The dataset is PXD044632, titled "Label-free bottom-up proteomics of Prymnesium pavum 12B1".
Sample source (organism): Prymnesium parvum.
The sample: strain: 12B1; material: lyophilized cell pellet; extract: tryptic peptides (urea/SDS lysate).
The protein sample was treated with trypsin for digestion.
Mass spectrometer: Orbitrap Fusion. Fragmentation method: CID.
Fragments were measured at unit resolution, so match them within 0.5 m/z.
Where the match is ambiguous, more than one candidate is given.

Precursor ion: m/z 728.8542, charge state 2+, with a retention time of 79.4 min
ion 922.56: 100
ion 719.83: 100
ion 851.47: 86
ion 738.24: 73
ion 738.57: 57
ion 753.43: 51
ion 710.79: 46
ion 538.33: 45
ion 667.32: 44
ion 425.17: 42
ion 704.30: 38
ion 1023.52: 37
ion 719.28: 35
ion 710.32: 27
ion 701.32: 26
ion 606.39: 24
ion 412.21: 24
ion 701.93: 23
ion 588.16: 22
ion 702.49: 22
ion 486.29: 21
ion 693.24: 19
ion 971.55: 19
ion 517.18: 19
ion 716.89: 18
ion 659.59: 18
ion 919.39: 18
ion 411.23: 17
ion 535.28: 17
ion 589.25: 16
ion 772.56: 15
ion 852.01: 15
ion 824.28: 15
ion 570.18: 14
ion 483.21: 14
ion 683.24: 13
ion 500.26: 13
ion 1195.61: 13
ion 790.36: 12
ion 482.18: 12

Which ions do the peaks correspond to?
| m/z | ion |
|---|---|
| 425.17 | y3 |
| 538.33 | y4 |
| 667.32 | y5 |
| 738.24 | y6 |
| 851.47 | y7 |
| 922.56 | y8 |
| 1023.52 | y9 |
| 535.28 | b5 |
| 606.39 | b6 |
| 719.28 | b7 |
| 790.36 | b8 |
| 919.39 | b9 |
| 1195.61 | b11 |
| 517.18 | b5-H2O |
| 588.16 | b6-H2O |
| 701.32 | b7-H2O |
| 719.83 | precursor-H2O^2+ |

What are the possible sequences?
MSNTTAIAELYSR (99%)

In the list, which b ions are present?
b5, b6, b7, b8, b9 and b11.

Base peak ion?
That peak, m/z 922.56, is y8: the last 8 residues (AIAELYSR), charge 1+.

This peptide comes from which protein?
Tubulin alpha chain (AB1Y20_015867, A0AB34K1P5), residues 433 to 445 (shared; other genes: 5).